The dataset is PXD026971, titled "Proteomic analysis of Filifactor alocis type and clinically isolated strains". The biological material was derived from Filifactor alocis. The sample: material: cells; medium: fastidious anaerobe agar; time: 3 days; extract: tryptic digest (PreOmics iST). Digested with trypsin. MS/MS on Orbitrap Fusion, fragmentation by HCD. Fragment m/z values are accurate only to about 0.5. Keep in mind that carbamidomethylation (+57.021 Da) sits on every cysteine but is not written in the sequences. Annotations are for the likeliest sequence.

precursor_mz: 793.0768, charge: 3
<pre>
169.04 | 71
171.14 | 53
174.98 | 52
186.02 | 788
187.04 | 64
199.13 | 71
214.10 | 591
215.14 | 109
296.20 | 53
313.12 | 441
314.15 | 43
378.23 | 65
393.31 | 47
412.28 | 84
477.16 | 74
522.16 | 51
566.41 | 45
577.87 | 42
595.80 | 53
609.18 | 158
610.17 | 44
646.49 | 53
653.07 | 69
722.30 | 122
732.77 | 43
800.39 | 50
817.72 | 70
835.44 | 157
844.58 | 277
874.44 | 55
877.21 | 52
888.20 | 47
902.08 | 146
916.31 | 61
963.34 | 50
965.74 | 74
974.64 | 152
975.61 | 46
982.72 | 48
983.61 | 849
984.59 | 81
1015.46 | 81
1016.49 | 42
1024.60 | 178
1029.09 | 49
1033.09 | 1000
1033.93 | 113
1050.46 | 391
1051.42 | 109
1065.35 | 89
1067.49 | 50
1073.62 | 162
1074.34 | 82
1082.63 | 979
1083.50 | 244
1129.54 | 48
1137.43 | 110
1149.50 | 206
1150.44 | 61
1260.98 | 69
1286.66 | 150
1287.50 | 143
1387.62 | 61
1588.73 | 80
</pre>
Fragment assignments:
ion	m/z
y1	174.98
a2	186.02
b2	214.10
b3	313.12
y3	393.31
b4	412.28
y4	522.16
y10-H2O++	566.41
y5	609.18
y5 isotope	610.17
y6	722.30
y7	835.44
y15++	844.58
y16++	902.08
y8	963.34
y17-H2O++	974.64
y17++	983.61
y18++	1033.09
y9	1050.46
y9 isotope	1051.42
y19-H2O++	1073.62
y19++	1082.63
y10	1149.50
y10 isotope	1150.44
y11	1286.66
y11 isotope	1287.50
y12	1387.62
y14	1588.73
Shortlist:
1) NVVVYDVSNTHVSQLISEAFR, probability 0.99
Modified residues: none
Chemical formula: C105H165N29O34
Calculated monoisotopic mass: 2376.2074 Da
Explained intensity: 74%
Cleavages seen: 17 of 20
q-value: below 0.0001
Source protein: Metallo-beta-lactamase domain protein (HMPREF0389_01463, D6GTM5)
Observed mass: 2376.209 Da
Order taken from the database: N1-V2, S8-N9, A19-F20